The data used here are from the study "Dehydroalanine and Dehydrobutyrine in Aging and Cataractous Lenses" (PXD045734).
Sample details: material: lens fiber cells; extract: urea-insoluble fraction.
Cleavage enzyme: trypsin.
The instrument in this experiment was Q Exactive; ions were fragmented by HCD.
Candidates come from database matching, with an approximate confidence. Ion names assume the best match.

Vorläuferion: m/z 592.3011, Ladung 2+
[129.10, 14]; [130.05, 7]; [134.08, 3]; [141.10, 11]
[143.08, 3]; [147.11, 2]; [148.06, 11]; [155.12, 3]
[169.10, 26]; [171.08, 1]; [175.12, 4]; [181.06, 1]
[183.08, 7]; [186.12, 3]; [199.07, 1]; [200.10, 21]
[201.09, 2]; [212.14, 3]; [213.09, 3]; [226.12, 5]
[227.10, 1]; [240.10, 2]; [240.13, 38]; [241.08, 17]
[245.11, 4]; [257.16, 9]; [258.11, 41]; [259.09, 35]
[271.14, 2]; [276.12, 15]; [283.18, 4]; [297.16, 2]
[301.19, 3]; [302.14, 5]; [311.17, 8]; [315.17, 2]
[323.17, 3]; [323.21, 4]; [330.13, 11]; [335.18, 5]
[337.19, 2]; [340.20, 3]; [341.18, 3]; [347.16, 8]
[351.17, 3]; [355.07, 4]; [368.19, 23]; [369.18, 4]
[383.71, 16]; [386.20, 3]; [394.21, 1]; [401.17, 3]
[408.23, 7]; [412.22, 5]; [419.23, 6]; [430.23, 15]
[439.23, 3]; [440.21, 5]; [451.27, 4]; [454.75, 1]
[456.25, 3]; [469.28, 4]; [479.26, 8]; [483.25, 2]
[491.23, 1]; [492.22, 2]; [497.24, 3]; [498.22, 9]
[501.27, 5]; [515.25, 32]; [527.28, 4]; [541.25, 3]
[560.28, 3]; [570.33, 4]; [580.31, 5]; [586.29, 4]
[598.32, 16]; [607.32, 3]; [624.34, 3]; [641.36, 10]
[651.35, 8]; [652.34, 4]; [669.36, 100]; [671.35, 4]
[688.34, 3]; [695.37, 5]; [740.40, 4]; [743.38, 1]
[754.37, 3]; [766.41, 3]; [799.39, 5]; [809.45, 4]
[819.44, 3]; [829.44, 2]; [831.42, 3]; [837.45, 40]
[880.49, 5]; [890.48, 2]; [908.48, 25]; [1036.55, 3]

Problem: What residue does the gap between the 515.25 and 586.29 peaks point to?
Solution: Observed difference: 71.04. Matching residue: alanine (A). Residue mass: 71.04.

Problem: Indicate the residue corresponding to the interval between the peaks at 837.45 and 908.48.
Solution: The gap comes to 71.03. The residue that fits is alanine (A), residue mass 71.04.

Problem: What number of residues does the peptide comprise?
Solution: Its length is 12 residues.

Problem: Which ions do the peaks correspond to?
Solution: b7 at 669.36 | y2-H2O at 258.11 | b9 at 837.45 | internal APA at 240.13 | y2-NH3 at 259.09 | y5 at 515.25 | internal AP at 169.10 | b10 at 908.48 | internal PAAQ at 368.19 | internal AQ at 200.10 | b6 at 598.32 | b8++ at 383.71 | y2 at 276.12 | b4 at 430.23 | y3-NH3 at 330.13 | y1 at 148.06 | internal AP-CO at 141.10 | a7 at 641.36 | y5-NH3 at 498.22 | b7-H2O at 651.35 | internal APAA at 311.17 | internal PAAPAA at 479.26 | y3 at 347.16 | internal PAAPA at 408.23 | internal EA-H2O at 183.08 | y1-H2O at 130.05 | b9++ at 419.23 | b4-H2O at 412.22 | b6-H2O at 580.31 | a10 at 880.49 | internal TEA at 302.14 | b7++ at 335.18 | y6 at 586.29 | a9 at 809.45 | b5 at 527.28 | a6 at 570.33 | y8 at 754.37 | b9-H2O at 819.44 | internal AA at 143.08 | b8 at 766.41 | b11 at 1036.55 | b3-H2O at 341.18 | y5-H2O at 497.24 | b2-H2O at 212.14 | y4-NH3 at 401.17 | internal AAQ at 271.14 | internal EA at 201.09 | internal PAAP at 337.19 | b10-H2O at 890.48 | b10++ at 454.75

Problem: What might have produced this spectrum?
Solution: KTEAPAAPAAQE
P(correct): 99%

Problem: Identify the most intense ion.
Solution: m/z 669.36 is b7: the first 7 residues (KTEAPAA), charge 1+.

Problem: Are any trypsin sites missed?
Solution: After K1; 1 in total.